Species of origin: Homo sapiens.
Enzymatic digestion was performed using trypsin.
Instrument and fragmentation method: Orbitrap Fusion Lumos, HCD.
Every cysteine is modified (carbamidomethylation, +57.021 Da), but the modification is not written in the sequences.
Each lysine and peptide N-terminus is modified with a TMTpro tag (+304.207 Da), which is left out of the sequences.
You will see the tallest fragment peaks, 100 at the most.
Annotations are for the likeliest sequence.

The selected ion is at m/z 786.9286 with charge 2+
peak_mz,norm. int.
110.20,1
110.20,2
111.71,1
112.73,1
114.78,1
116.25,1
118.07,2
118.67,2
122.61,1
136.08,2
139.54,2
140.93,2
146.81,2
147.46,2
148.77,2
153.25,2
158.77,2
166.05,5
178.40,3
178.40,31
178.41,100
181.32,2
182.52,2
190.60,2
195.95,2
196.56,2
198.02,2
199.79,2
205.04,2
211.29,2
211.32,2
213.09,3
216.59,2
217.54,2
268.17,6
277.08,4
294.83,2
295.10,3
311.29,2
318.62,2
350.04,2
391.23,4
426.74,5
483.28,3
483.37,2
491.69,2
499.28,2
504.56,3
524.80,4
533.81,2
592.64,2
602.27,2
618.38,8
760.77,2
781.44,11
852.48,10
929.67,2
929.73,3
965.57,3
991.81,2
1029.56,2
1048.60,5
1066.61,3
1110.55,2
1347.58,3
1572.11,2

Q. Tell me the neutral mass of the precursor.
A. 1571.843 Da, which is the difference m/z − 1.00728 multiplied by 2.

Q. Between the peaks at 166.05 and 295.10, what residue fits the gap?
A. They sit 129.05 apart, and that matches glutamate (E) (residue mass 129.04).

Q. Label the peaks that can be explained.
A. y1 at 166.05 | y2 at 295.10 | b3 at 618.38 | b4 at 781.44 | b5 at 852.48 | b6 at 965.57 | b7 at 1066.61 | y2-H2O at 277.08 | b7-H2O at 1048.60 | Y immonium at 136.08

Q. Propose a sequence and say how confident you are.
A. EALYALTVLEM(ox) (confidence 99%)